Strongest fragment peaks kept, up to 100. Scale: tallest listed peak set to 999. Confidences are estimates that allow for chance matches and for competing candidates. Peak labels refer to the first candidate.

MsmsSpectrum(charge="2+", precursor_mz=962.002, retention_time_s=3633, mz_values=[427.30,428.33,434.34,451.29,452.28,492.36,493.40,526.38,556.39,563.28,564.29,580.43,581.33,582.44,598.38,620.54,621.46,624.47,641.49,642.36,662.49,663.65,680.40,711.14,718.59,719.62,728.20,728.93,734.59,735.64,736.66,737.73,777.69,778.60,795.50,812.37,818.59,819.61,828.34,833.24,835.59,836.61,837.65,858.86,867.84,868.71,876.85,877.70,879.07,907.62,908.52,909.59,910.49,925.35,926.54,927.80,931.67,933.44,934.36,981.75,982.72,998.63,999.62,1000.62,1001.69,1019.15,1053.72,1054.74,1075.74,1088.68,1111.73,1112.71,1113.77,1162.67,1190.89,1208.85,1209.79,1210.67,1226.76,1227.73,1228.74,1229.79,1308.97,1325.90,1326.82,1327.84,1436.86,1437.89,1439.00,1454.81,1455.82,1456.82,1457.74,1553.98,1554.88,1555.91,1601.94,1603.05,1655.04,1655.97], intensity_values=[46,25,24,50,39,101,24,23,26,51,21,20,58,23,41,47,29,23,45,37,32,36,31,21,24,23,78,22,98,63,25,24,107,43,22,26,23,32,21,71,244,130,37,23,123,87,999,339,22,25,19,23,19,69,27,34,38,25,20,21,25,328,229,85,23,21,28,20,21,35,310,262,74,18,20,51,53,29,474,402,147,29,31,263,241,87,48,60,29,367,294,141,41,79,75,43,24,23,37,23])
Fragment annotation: {"492.36": "y4", "620.54": "y5", "734.59": "y6", "835.59": "y7", "998.63": "y8", "1111.73": "y9", "556.39": "y9++", "1226.76": "y10", "1325.90": "y11", "1454.81": "y12", "1553.98": "y13", "777.69": "y13++", "1655.04": "y14", "876.85": "y15++", "598.38": "b6", "1088.68": "b10", "1601.94": "b15", "818.59": "y7-NH3", "1209.79": "y10-NH3", "1436.86": "y12-H2O", "1437.89": "y12-NH3", "867.84": "y15-H2O++", "451.29": "b5-H2O", "580.43": "b6-H2O", "581.33": "b6-NH3", "680.40": "b7-NH3", "795.50": "b8-NH3", "907.62": "b9-H2O", "493.40": "y4 13C", "582.44": "b6-NH3 13C", "836.61": "y7 13C", "999.62": "y8 13C", "1112.71": "y9 13C", "1210.67": "y10-NH3 13C", "1227.73": "y10 13C", "1326.82": "y11 13C", "1439.00": "y12-NH3 13C", "1455.82": "y12 13C", "1554.88": "y13 13C", "1603.05": "b15 13C", "1655.97": "y14 13C"}
Interpretation: GNPTVEVDLYTNKGLFR (confident, 99%)
Modifications: none
Chemical formula: C86H135N23O27
Cleavages seen: 13 of 16
Measured neutral mass: 1921.989 Da

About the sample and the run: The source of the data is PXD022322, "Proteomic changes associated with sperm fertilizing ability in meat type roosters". Species sampled: Gallus gallus. The peptides come from proteins digested with trypsin. Instrument for these spectra: LTQ Orbitrap Velos. Fragments were measured at unit resolution, so match them within 0.5 m/z.